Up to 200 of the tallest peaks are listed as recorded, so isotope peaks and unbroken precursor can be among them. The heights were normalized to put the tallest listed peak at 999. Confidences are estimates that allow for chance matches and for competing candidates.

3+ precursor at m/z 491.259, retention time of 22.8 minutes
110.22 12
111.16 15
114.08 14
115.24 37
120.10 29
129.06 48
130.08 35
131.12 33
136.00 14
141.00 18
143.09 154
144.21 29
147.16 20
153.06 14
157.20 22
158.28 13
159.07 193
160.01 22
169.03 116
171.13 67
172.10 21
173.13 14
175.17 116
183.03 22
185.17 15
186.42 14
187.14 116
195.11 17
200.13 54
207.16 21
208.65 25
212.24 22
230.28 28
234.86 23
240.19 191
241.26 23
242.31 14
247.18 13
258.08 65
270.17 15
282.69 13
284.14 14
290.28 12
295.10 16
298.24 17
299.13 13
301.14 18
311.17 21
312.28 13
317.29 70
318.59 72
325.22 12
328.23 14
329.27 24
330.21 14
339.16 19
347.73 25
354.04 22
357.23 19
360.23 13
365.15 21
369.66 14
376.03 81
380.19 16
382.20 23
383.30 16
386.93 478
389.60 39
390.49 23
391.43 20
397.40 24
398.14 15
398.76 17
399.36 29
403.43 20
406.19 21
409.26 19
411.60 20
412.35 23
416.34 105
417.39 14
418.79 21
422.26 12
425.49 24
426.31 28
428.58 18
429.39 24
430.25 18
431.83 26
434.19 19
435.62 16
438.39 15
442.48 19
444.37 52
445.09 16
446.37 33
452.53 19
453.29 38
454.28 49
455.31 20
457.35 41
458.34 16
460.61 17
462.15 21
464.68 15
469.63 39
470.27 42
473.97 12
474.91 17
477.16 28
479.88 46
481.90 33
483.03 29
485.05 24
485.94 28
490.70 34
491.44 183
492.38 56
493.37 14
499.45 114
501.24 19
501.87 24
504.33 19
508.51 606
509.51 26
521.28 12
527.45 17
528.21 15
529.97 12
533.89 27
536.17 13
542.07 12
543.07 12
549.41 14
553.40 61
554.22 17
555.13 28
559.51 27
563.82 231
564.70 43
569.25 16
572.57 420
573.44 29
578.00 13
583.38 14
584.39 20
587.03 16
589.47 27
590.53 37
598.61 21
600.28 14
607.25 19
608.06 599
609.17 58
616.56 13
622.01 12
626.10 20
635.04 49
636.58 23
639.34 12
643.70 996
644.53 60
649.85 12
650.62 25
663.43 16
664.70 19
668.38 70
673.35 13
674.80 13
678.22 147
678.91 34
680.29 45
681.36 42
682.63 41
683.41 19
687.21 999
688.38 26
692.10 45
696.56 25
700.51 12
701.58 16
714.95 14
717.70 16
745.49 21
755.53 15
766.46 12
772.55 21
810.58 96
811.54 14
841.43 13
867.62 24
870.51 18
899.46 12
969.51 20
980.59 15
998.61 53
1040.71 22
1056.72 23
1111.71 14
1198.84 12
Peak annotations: y1 +R 175.17, y3 +AA 317.29, y4 +E 446.37, y5 +L 559.51, y7 +GR 772.55, y7 2+ 386.93, y10 2+ +GAD 508.51, y11 2+ +Q 572.57, y12 2+ +A 608.06, y13 2+ +A 643.70, y14 2+ +S 687.21, b2 +VS 187.14, b4 +AA 329.27, y10-H2O 2+ 499.45, y11-H2O 3+ 376.03, b2-H2O 169.03, b3-H2O 240.19, a2 or y3 2+ 159.07, y14-H2O 2+ or y14-NH3 2+ 678.22
Peptide: VSAAQGADGRLEAAR, probability 0.99
PTMs: none; Molecular formula: C59H102N22O22; Monoisotopic mass: 1470.7539 Da; Intensity explained: 52%; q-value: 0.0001; Measured neutral mass: 1470.755 Da

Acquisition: Organism(s): Methylorubrum extorquens PA1. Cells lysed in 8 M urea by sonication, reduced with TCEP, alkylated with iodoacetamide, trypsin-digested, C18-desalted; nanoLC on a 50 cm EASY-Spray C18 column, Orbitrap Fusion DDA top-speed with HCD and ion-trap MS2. Sample details: strain: PA1; material: bacterial cells. Digestion was done with trypsin. Tandem mass spectra were obtained on Orbitrap Fusion by means of HCD fragmentation. Fragment tolerance: 0.5 m/z.